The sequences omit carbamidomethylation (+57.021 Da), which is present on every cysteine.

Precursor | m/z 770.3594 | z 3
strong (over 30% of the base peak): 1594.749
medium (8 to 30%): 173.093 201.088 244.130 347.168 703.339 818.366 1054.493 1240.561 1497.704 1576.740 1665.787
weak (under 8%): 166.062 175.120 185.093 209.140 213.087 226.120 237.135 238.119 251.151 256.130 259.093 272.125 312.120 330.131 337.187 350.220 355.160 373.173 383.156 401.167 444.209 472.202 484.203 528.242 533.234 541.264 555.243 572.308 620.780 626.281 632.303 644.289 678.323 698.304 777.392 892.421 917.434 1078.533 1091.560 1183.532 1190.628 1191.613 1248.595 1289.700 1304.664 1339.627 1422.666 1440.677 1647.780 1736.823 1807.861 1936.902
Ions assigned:
  175.120 y(1)
  347.168 y(3)
  533.234 y(5)
  632.303 y(6)
  703.339 y(7)
  818.366 y(8)
  917.434 y(9)
  1054.493 y(10)
  1183.532 y(11)
  1240.561 y(12)
  620.780 y(12)(2+)
  1339.627 y(13)
  1440.677 y(14)
  1497.704 y(15)
  1594.749 y(16)
  1665.787 y(17)
  1736.823 y(18)
  1807.861 y(19)
  1936.902 y(20)
  173.093 b(2)
  244.130 b(3)
  373.173 b(4)
  644.289 b(7)
  1422.666 y(14)-H2O
  1576.740 y(16)-H2O
  1647.780 y(17)-H2O
  226.120 b(3)-H2O
  355.160 b(4)-H2O
  484.203 b(5)-H2O
  555.243 b(6)-H2O
  626.281 b(7)-H2O
  201.088 internal AE
  209.140 internal HV-CO
  237.135 internal HV
  238.119 internal PGT-H2O
  256.130 internal PGT
  259.093 internal EE
  272.125 internal AAE
  312.120 internal AEE-H2O
  330.131 internal AEE
  401.167 internal AAEE
  541.264 internal PGTVGE
Sequences that fit: {"TAAEEAAAPGTVGEHVDAVADGDR": "near certain"}
Modifications: none; Monoisotopic mass: 2308.0567 Da; Cleavages seen: 20 of 23; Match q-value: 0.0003; Protein match: DUF3027 domain-containing protein (SRIMR7_16030, A0ABY3Z134); Position in protein: 19-42; Residues the ladder does not order: T1-A2, A20-D21, G22-D23

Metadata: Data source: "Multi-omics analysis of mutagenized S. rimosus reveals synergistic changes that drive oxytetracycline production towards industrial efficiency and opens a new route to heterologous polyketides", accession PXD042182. This sample is of Streptomyces rimosus subsp. rimosus origin. The sample: material: cells. The digestion used trypsin. Analysis was carried out on Q Exactive HF. Charge deconvolution was applied to those fragments whose charge was readable.